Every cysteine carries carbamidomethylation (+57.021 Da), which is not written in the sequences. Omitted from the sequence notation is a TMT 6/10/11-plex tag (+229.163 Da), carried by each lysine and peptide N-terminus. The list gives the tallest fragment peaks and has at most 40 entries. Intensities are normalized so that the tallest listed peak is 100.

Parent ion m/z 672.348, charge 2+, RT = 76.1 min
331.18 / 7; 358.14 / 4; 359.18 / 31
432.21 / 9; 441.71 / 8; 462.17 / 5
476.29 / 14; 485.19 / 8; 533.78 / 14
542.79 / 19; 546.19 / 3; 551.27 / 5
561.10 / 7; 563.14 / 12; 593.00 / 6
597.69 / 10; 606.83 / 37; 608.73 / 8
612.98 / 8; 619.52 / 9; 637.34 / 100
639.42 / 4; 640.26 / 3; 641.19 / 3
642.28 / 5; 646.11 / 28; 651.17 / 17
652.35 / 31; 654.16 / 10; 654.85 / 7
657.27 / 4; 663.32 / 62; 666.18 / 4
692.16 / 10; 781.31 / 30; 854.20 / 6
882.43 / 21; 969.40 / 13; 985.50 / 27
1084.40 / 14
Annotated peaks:
m/z 462.17: y4
m/z 563.14: y5 +T
m/z 692.16: y6 +E
m/z 985.50: y9 +PPV
m/z 359.18: b1 +E
m/z 652.35: b4 +PPV
m/z 781.31: b5 +E
m/z 882.43: b6 +T
m/z 969.40: b7 +S
m/z 1084.40: b8 +D
m/z 358.14: y3-NH3
m/z 546.19: y5-NH3
m/z 331.18: a1
m/z 663.32: precursor-H2O 2+
Peptide: EPPVETSDQL
Assignment confidence: 99%
Could also be: -
Modifications: only the fixed ones
Elemental formula: C55[13C]4H95N12[15N]O22
Calculated mass: 1342.6819 Da
Matched intensity: 43%
Bonds covered: 6 of 9
From protein: Testis-expressed protein 2 (Tex2, Q6ZPJ0)
Observed mass: 1342.681 Da

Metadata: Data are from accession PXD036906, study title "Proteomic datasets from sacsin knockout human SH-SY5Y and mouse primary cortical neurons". Species: Mus musculus. Peptides were produced with trypsin as the protease. Precursors were fragmented using CID. MS2 resolution: low (0.5 m/z tolerance).